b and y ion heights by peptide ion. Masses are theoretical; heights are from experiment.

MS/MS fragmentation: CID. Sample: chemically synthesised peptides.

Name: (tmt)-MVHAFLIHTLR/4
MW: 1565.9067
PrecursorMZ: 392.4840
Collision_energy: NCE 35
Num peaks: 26
175.119 150 y1
176.108 20 y4(3+)
263.658 160 y4(2+)
288.203 90 y2
299.173 869 b3(2+)
320.200 70 y5(2+)
334.691 340 b4(2+)
361.211 80 b1
369.886 130 y9(3+)
376.742 70 y6(2+)
389.251 40 y3
408.225 360 b5(2+)
427.244 50 b9(3+)
450.277 350 y7(2+)
460.279 729 b2
464.767 999 b6(2+)
485.795 549 y8(2+)
521.309 180 b7(2+)
526.310 170 y4
554.325 40 y9(2+)
589.839 10 b8(2+)
597.338 60 b3
639.394 70 y5
640.363 30 b9(2+)
668.375 10 b4
752.478 30 y6

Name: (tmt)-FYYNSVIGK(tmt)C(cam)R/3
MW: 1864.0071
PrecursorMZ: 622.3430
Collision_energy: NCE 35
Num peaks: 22
335.150 53 y2
375.218 105 y4(2+)
377.239 315 b1
431.760 263 y5(2+)
481.294 105 y6(2+)
524.810 999 y7(2+)
540.302 421 b2
581.832 210 y8(2+)
663.364 368 y9(2+)
692.407 53 y3
703.365 315 b3
744.895 946 y10(2+)
749.429 368 y4
765.940 368 b9(2+)
817.408 368 b4
845.955 841 b10(2+)
862.513 368 y5
904.440 421 b5
961.581 53 y6
1003.509 315 b6
1048.614 53 y7
1116.593 105 b7

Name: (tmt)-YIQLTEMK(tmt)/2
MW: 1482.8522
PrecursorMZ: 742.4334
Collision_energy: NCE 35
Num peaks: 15
376.276 370 y1
393.234 829 b1
489.778 10 y6(2+)
506.318 649 b2
507.316 999 y2
634.376 949 b3
636.359 380 y3
737.406 30 y4
747.460 320 b4
848.508 250 b5
850.491 659 y5
977.551 529 b6
978.549 869 y6
1091.633 699 y7
1108.591 200 b7

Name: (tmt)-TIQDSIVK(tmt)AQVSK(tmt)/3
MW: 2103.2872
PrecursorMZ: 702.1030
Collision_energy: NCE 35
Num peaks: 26
331.218 120 b1
376.276 150 y1
444.302 110 b2
463.308 420 y2
559.869 350 y6(2+)
562.376 270 y3
572.361 120 b3
609.403 300 y7(2+)
665.945 140 y8(2+)
672.419 809 b8(2+)
687.387 999 b4
690.435 270 y4
707.937 90 b9(2+)
709.461 699 y9(2+)
761.472 470 y5
766.974 260 y10(2+)
771.966 749 b10(2+)
774.419 110 b5
821.501 509 b11(2+)
831.004 340 y11(2+)
865.017 130 b12(2+)
887.504 569 b6
986.572 150 b7
1118.730 60 y6
1217.798 20 y7
1414.867 10 b9

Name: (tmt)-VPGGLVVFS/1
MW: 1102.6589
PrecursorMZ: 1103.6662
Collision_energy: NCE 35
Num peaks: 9
329.239 90 b1
426.291 10 b2
483.313 30 b3
540.334 90 b4
653.418 330 b5
752.487 669 b6
775.435 999 y8
851.555 929 b7
998.624 769 b8

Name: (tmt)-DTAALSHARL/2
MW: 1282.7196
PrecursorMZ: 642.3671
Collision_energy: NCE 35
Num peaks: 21
288.203 40 y2
345.197 390 b1
359.240 60 y3
419.748 10 y8(2+)
446.245 170 b2
463.251 240 b7(2+)
470.272 30 y9(2+)
496.299 130 y4
498.769 320 b8(2+)
517.282 190 b3
576.820 999 b9(2+)
583.331 210 y5
588.319 260 b4
696.415 190 y6
701.403 260 b5
767.452 200 y7
788.435 340 b6
838.489 270 y8
925.494 90 b7
939.537 619 y9
996.531 110 b8

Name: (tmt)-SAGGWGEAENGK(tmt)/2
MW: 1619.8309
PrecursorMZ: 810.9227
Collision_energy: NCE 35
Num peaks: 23
317.202 270 b1
376.276 160 y1
388.239 270 b2
433.297 330 y2
445.261 250 b3
502.282 410 b4
547.340 709 y3
652.825 10 y11(2+)
676.383 360 y4
688.362 509 b5
745.383 290 b6
747.420 999 y5
874.426 919 b7
876.462 220 y6
933.484 919 y7
945.463 320 b8
1074.505 569 b9
1119.563 250 y8
1176.585 220 y9
1188.548 250 b10
1233.606 470 y10
1245.570 120 b11
1304.643 310 y11

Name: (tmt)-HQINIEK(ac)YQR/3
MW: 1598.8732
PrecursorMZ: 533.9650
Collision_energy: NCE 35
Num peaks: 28
175.119 30 y1
184.118 10 b1(2+)
248.147 190 b2(2+)
303.178 70 y2
304.690 240 b3(2+)
318.677 30 y4(2+)
361.711 999 b4(2+)
367.229 190 b1
383.198 30 y5(2+)
418.253 310 b5(2+)
439.740 80 y6(2+)
466.241 260 y3
482.774 210 b6(2+)
495.288 260 b2
496.762 120 y7(2+)
553.304 40 y8(2+)
567.827 170 b7(2+)
608.372 300 b3
617.333 20 y9(2+)
636.346 410 y4
649.359 60 b8(2+)
713.388 100 b9(2+)
722.415 160 b4
765.389 569 y5
835.499 60 b5
878.473 190 y6
964.541 40 b6
992.516 260 y7